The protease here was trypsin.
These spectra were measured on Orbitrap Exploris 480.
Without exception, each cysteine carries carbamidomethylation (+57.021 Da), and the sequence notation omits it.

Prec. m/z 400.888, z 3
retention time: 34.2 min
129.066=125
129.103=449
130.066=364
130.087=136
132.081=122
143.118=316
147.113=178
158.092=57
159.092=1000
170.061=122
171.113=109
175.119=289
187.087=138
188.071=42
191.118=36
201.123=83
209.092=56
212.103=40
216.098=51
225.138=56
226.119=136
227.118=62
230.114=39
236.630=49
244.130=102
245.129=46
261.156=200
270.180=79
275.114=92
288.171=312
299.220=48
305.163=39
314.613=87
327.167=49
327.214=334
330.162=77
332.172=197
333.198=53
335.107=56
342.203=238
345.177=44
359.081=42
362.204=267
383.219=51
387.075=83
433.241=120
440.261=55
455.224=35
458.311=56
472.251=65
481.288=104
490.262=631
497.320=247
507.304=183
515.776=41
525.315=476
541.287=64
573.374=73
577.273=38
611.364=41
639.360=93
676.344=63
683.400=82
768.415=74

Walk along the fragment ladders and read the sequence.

The precursor ion at m/z 400.888 carries charge 3+, so its neutral mass is 1199.642 Da.

y ions: C-terminus first, starting mass water plus a proton (19.018):
y1 147.113: +128.095 = K
y2 261.156: +114.043 = N
y3 362.204: +101.048 = T
y4 433.241: +71.037 = A
y5 490.262: +57.021 = G
y6 676.344: +186.082 = W
Intact peptide (MH+) less the final y ion: 524.31 = a gap, not read here

The b ions, taken from the N-terminus, build up from a proton (1.007):
b2 171.113: +170.106 = perhaps A + V, or G + L/I (order unknown)
b3 327.214: +156.101 = R
b5 525.315: +198.101 = perhaps P + T (order unknown)
b7 768.415: +243.100 = perhaps D + Q, or E + N, or G + W (order unknown)

Together the steps give [170.106]R[198.101]WGATNK, with each open stretch written as its mass.

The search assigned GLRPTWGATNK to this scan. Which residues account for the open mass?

- GL: calculated 170.106, observed 170.106
- PT: calculated 198.100, observed 198.101
The peptide's calculated mass is 1199.641 Da.

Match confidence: 99%
Labelled peaks:
147.113  y1
261.156  y2
362.204  y3
433.241  y4
490.262  y5
676.344  y6
515.776  y9^2
171.113  b2
327.214  b3
525.315  b5
768.415  b7
129.103  y1-H2O
130.087  y1-NH3
244.130  y2-NH3
345.177  y3-NH3
472.251  y5-H2O
236.630  y5-H2O^2
330.162  y6-NH3^2
507.304  b5-H2O
143.118  a2
299.220  a3
497.320  a5
129.066  internal GA
212.103  internal GAT-H2O
216.098  internal TN
230.114  internal GAT
541.287  internal RPTW
159.092  W immonium